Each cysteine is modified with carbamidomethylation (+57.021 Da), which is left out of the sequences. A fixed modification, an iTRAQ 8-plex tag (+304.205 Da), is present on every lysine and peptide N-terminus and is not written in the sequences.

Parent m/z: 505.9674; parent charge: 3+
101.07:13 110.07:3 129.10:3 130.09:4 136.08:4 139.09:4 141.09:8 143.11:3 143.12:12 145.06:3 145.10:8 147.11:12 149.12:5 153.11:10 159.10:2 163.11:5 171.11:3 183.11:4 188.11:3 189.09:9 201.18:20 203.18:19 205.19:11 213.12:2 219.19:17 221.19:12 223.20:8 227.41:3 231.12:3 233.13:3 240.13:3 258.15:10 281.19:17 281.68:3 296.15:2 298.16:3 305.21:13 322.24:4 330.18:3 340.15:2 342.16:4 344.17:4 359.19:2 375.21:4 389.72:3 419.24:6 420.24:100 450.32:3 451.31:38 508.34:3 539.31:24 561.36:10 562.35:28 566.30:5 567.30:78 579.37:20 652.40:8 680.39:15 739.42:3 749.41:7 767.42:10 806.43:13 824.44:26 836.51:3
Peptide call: DFLSGIQK
Estimated probability: 99%
Could also be: -
Formula: C55[13C]14H114N16[15N]2O19
Explained intensity: 61%
Backbone bonds with an ion: 7 of 7
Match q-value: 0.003
Measured neutral mass: 1514.880 Da
Stretches of unproven order: none
Marked peaks: [(420.24, "b1"), (567.30, "b2"), (451.31, "y1"), (562.35, "y2-NH3"), (824.44, "b5"), (539.31, "a2"), (579.37, "y2"), (680.39, "b3"), (305.21, "whole tag"), (806.43, "b5-H2O"), (101.07, "imm Q"), (143.12, "internal GI-CO"), (767.42, "b4"), (561.36, "y2-H2O"), (652.40, "a3"), (749.41, "b4-H2O"), (171.11, "internal GI"), (739.42, "a4"), (836.51, "y5"), (145.06, "internal SG")]

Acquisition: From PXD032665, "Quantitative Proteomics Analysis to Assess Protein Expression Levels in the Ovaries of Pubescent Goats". The sample is from Capra hircus. Conditions of this sample: strain: Anhui white goat; material: ovary; itraq mix: prepubertal and pubertal ovaries. Protease: trypsin. These spectra were measured on Q Exactive HF.